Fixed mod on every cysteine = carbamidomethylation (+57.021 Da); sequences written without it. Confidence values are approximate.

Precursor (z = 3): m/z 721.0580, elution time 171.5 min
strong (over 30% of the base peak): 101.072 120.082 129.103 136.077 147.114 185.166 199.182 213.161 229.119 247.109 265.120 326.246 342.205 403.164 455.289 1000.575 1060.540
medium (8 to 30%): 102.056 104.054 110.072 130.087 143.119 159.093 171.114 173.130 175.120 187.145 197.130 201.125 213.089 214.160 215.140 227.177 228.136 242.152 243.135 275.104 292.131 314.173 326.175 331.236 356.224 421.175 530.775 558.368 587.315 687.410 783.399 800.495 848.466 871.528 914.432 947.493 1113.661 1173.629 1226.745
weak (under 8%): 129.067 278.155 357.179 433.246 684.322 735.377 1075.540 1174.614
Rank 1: EYQIIDLLLPDLKDDVMK
Probability: 90%
Elemental formula: C98H161N21O31S; Mass error: +6.2 ppm; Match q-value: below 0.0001; Protein: Small ribosomal subunit protein uS5 (RPS21, Q5A900); Taxon: Candida albicans
Fragment assignments: 147.114 [y(1)], 278.155 [y(2)], 735.377 [y(6)], 848.466 [y(7)], 1060.540 [y(9)], 530.775 [y(9) 2+], 1173.629 [y(10)], 587.315 [y(10) 2+], 421.175 [b(3)], 129.103 [y(1)-H2O], 130.087 [y(1)-NH3], 275.104 [b(2)-H2O], 403.164 [b(3)-H2O], 102.056 [a(1)], 265.120 [a(2)], 326.175 [internal-LPD], 342.205 [internal-IID], 455.289 [internal-IIDL], 684.322 [internal-PDLKDD], 101.072 [immonium Q], 104.054 [immonium M], 136.077 [immonium Y]

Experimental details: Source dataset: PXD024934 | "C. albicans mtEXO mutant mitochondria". The sample material stems from Candida albicans. Sample details: material: isolated mitochondria; extract: FASP trypsin digest. Proteins were subjected to digestion with trypsin. Instrument = LTQ Orbitrap Elite; fragmentation = HCD.